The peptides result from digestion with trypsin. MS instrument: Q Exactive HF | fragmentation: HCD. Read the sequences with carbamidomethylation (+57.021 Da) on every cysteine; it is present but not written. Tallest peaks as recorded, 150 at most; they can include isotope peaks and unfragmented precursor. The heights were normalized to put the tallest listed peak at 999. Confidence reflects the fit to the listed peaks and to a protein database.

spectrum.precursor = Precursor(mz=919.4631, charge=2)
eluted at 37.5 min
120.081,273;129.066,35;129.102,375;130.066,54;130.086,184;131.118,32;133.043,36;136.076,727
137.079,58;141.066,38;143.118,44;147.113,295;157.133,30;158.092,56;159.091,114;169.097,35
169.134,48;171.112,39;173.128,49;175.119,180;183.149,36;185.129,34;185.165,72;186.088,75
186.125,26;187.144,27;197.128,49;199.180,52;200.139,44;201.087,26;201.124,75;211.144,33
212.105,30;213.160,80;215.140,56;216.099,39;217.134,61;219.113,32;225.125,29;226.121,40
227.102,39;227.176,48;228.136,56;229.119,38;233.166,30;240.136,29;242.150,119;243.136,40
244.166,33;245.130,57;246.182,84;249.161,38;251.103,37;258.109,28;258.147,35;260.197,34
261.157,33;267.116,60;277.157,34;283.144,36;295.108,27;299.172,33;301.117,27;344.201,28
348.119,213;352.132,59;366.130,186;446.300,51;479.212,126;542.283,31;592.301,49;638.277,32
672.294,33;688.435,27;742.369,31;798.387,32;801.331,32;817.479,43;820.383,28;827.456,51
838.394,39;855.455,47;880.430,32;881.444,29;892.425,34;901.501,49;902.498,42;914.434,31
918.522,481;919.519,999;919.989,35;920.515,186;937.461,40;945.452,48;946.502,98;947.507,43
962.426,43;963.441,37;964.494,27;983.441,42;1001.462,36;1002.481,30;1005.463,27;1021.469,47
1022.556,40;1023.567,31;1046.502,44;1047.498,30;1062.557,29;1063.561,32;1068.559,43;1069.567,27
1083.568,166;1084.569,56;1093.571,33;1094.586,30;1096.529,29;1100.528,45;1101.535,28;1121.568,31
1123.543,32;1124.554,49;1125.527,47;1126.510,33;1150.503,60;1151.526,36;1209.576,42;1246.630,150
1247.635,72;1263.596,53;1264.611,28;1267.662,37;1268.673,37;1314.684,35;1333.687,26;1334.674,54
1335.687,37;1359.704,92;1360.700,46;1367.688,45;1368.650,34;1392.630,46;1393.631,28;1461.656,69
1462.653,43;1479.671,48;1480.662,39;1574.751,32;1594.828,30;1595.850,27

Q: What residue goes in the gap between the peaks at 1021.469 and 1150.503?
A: Gap 129.034: glutamate (E), residue mass 129.043.

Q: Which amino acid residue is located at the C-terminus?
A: The residue is lysine (K).

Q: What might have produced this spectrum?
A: DSYLLYHEELESLVK (99%)

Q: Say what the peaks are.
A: y1-18 (129.102) | y1-17 (130.086) | imm(Y) (136.076) | imm(Y) isotope (137.079) | y1 (147.113) | internal SL-28 (173.128) | internal LV-28 (185.165) | internal LL-28 (199.180) | internal SL (201.124) | internal LV (213.160) | internal EL-28 (215.140) | internal EL-18 (225.125) | internal LL (227.176) | internal EL (243.136) | y2 (246.182) | internal YL-28 (249.161) | internal SY (251.103) | internal YL (277.157) | b3-18 (348.119) | b3 (366.130) | y4 (446.300) | b4 (479.212) | y9^2 (542.283) | b5 (592.301) | y6 (688.435) | y7 (817.479) | b7 (892.425) | y8 (946.502) | y8 isotope (947.507) | b8 (1021.469) | y9 (1083.568) | y9 isotope (1084.569) | b9 (1150.503) | y10 (1246.630) | y10 isotope (1247.635) | b10 (1263.596) | y11 (1359.704) | y11 isotope (1360.700) | b11 (1392.630) | b11 isotope (1393.631) | b12-18 (1461.656) | b12-18 isotope (1462.653) | b12 (1479.671) | b12 isotope (1480.662) | b13-18 (1574.751)

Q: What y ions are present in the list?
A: y1, y2, y4, y6, y7, y8, y9, y10 and y11.